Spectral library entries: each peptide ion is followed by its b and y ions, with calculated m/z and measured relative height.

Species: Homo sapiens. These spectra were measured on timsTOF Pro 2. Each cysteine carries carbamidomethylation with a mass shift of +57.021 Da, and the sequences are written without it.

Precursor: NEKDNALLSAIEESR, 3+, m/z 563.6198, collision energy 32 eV
262.151 → 4846 [y2]
301.132 → 4565 [b5 2+]
336.651 → 1289 [b6 2+]
391.194 → 3333 [y3]
393.193 → 7002 [b7 2+]
449.735 → 2213 [b8 2+]
487.215 → 2800 [b4]
520.236 → 3530 [y4]
601.258 → 3081 [b5]
633.320 → 2522 [y5]
659.336 → 2800 [y12 2+]
672.295 → 3054 [b6]
704.357 → 3081 [y6]
785.379 → 3193 [b7]
791.389 → 10000 [y7]
898.463 → 1456 [b8]
904.473 → 3809 [y8]
1056.532 → 2493 [b10]

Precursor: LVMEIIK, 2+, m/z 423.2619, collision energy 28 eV
260.197 → 6680 [y2]
373.281 → 6680 [y3]
473.243 → 6997 [b4]
502.324 → 4797 [y4]
633.364 → 10000 [y5]
732.432 → 9507 [y6]

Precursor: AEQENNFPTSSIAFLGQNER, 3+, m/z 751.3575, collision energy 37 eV
418.204 → 3225 [y3]
458.188 → 3262 [b4]
524.283 → 5879 [y9 2+]
546.263 → 3799 [y4]
572.231 → 3872 [b5]
603.284 → 10000 [y5]
686.274 → 4731 [b6]
716.369 → 2795 [y6]
833.342 → 3691 [b7]
863.437 → 7456 [y7]
934.474 → 466 [y8]
1026.493 → 3262 [y18 2+]
1221.622 → 1649 [y11]

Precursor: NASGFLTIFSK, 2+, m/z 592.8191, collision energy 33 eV
330.141 → 5786 [b4]
381.213 → 6406 [y3]
494.297 → 4587 [y4]
590.293 → 5122 [b6]
595.345 → 5454 [y5]
708.429 → 2769 [y6]
855.497 → 6113 [y7]
912.519 → 10000 [y8]
999.551 → 4751 [y9]
1038.526 → 3677 [b10]

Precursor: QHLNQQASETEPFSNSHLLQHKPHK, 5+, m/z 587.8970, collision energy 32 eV
266.125 → 1580 [b2]
284.172 → 2084 [y2]
311.159 → 4756 [b5 2+]
375.188 → 3818 [b6 2+]
379.209 → 2656 [b3]
381.224 → 10000 [y3]
410.707 → 3699 [b7 2+]
454.223 → 2291 [b8 2+]
493.252 → 2812 [b4]
500.806 → 3315 [y8 2+]
509.319 → 868 [y4]
569.336 → 2986 [y9 2+]
612.852 → 3037 [y10 2+]
621.310 → 2605 [b5]
646.378 → 2170 [y5]
669.873 → 2327 [y11 2+]
713.389 → 4497 [y12 2+]
749.369 → 3298 [b6]
774.437 → 2310 [y6]
786.923 → 1736 [y13 2+]
820.406 → 1423 [b7]
835.450 → 3369 [y14 2+]
856.387 → 1962 [b15 2+]
887.521 → 1476 [y7]
899.971 → 833 [y15 2+]
907.438 → 1736 [b8]
950.495 → 2257 [y16 2+]

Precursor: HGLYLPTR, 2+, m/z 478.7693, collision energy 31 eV
195.088 → 719 [b2]
308.172 → 854 [b3]
373.219 → 3259 [y3]
471.235 → 5845 [b4]
486.303 → 4854 [y4]
584.319 → 2202 [b5]
649.367 → 5664 [y5]
681.372 → 2517 [b6]
762.451 → 10000 [y6]
819.472 → 8921 [y7]

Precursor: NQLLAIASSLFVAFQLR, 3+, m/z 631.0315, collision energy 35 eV
540.314 → 1571 [b5]
563.330 → 4773 [y4]
634.367 → 10000 [y5]
724.435 → 1571 [b7]
733.436 → 2871 [y6]
880.504 → 1813 [y7]
993.588 → 2477 [y8]

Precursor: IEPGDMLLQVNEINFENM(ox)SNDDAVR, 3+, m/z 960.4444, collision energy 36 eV
345.224 → 6479 [y3]
460.251 → 4939 [y4]
575.278 → 5303 [y5]
643.276 → 1984 [b6]
689.321 → 4414 [y6]
714.296 → 10000 [y12 2+]
776.353 → 4170 [y7]
869.444 → 4534 [b8]
892.381 → 7773 [y15 2+]
941.915 → 4858 [y16 2+]
997.502 → 1821 [b9]
1005.945 → 7690 [y17 2+]
1037.432 → 3845 [y9]
1096.571 → 1943 [b10]
1313.543 → 2307 [y11]
1427.586 → 3401 [y12]

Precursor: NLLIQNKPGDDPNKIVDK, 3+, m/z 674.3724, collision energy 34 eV
262.140 → 502 [y2]
341.218 → 8994 [b3]
474.292 → 4338 [y4]
663.357 → 6211 [y12 2+]
716.430 → 2374 [y6]
720.378 → 4932 [y13 2+]
784.407 → 7124 [y14 2+]
813.483 → 10000 [y7]
840.949 → 5708 [y15 2+]
897.491 → 6987 [y16 2+]
1093.600 → 4065 [b10]
1197.611 → 2922 [y11]
1208.627 → 4202 [b11]

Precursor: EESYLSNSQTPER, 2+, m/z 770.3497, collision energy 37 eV
346.124 → 4514 [b3]
401.214 → 4180 [y3]
502.262 → 4849 [y4]
509.188 → 3745 [b4]
622.272 → 10000 [b5]
630.321 → 9565 [y5]
709.304 → 3879 [b6]
717.353 → 4448 [y6]
823.347 → 2842 [b7]
831.396 → 5786 [y7]
918.428 → 5283 [y8]
1031.512 → 2776 [y9]
1194.575 → 2676 [y10]
1410.650 → 2776 [y12]